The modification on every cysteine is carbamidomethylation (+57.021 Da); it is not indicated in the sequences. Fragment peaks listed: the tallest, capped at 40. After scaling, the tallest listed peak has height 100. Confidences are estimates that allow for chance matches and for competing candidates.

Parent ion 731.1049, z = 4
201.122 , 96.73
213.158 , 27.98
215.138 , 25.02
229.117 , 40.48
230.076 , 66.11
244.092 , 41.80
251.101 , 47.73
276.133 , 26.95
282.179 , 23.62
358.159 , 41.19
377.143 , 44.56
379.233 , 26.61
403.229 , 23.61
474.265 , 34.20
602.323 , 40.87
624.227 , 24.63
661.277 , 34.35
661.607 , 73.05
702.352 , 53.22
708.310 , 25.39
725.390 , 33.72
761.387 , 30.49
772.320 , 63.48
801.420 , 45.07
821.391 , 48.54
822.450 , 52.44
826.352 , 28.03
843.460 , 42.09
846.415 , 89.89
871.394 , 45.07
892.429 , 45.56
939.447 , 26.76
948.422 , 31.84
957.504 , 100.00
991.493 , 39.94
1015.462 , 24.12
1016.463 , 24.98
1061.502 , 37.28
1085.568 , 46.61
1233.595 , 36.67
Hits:
1. EGHPPIAVNEGEPFTLHCNPPEGVAPR, probability 90%
PTMs: only the fixed ones | Formula: C128H193N37O40S | Calculated mass: 2920.3926 Da | Bond coverage: 6 of 26 | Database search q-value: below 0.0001 | From protein: Neural cell adhesion molecule L1-like protein (LOC115585484, A0A671VY04) | Position in protein: 134-160 | Organism: Sparus aurata | Observed mass: 2920.390 Da | Residues the ladder does not order: E1-A7, N9-E10, G11-E12, P13-N19, P21-R27
Fragment ions: 702.352 = b7; 725.390 = y7; 801.420 = b8; 822.450 = y8; 846.415 = y15++; 939.447 = y17++

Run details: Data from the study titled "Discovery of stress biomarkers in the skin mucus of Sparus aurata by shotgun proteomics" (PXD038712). The biological material was derived from Sparus aurata. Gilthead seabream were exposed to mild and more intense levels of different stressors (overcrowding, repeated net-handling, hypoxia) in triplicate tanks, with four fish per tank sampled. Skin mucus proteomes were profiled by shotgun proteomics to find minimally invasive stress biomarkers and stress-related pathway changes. Experimental condition: material: skin mucus; treatment: repeated net-handling. The enzyme used for digestion was trypsin. Note that the instrument was Q Exactive.